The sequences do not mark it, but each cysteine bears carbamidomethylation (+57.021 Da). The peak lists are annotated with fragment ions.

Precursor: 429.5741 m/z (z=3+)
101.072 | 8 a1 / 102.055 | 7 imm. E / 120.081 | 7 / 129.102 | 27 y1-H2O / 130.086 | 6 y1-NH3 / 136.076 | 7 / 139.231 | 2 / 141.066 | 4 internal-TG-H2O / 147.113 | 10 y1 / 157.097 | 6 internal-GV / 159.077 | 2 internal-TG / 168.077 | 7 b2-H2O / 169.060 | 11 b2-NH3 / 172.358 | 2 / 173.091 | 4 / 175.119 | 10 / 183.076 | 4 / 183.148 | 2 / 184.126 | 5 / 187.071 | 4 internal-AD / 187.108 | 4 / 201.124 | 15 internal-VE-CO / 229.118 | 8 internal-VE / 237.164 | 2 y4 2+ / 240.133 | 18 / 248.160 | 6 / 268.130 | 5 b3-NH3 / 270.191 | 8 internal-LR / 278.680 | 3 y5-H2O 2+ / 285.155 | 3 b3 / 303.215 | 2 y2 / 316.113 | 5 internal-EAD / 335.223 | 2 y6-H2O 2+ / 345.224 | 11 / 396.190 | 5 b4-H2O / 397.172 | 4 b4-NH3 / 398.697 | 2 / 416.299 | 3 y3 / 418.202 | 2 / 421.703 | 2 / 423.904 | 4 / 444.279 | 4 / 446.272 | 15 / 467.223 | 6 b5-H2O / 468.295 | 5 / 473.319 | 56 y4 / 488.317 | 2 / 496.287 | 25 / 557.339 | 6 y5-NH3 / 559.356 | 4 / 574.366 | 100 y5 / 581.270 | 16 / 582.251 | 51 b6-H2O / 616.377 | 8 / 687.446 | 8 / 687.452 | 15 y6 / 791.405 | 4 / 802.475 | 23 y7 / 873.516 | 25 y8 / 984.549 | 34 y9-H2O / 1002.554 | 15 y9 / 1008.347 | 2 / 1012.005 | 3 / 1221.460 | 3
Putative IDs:
* QGVEADITGLRK (confident, 99%)
Formula: C54H95N17O19
Precursor mass error: +1.1 ppm
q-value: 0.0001
Precursor neutral mass: 1285.700 Da
Order taken from the database: Q1-V3

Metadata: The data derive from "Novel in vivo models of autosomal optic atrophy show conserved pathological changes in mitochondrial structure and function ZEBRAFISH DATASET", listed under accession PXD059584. Material from Danio rerio was analysed. Sample details: material: larval heads. The protease here was trypsin. Spectrometer: Q Exactive. The peak lists were processed by MaxQuant, which moves fragments of known charge to their 1+ m/z.